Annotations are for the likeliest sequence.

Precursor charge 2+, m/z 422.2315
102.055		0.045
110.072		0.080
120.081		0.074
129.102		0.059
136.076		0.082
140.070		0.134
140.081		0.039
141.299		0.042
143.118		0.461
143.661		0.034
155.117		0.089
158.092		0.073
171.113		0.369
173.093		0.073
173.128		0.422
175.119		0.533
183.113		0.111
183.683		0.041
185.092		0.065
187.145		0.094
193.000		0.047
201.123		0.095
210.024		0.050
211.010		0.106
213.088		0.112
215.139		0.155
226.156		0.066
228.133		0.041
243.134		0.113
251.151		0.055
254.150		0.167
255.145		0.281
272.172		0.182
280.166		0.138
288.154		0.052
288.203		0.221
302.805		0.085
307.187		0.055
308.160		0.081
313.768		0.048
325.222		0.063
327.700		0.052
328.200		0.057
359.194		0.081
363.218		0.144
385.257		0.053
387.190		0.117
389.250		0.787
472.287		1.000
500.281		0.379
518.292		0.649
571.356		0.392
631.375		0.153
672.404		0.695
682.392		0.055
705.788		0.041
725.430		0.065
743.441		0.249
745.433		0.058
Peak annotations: imm(E) 102.055, y1-NH3 158.092, y1 175.119, a2 185.092, b2 213.088, y2 288.203, y5-H2O++ 307.187, b3-H2O 308.160, y3 389.250, y4-H2O 500.281, y4 518.292, y5 631.375
First choice: [Gln->pyro-Glu]-QTLETIR
Posterior probability: 0.99
Not ruled out: none in contention
Formula: C36H62N10O13; Monoisotopic mass: 842.4498 Da; Explained intensity: 31%; Bond coverage: 5 of 6; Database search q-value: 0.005; Order not shown by the fragments: Q1-T2
Probably mixed in: VATVSLPR, 2+, precursor 421.76. Ions: b2 171.113, y2 272.172, y3 385.257, y4 472.287, y5 571.356, y6 672.404, y7 743.441

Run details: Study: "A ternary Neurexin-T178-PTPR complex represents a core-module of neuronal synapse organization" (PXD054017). Species in the dataset: Mus musculus and Rattus norvegicus. Digestion protease: trypsin.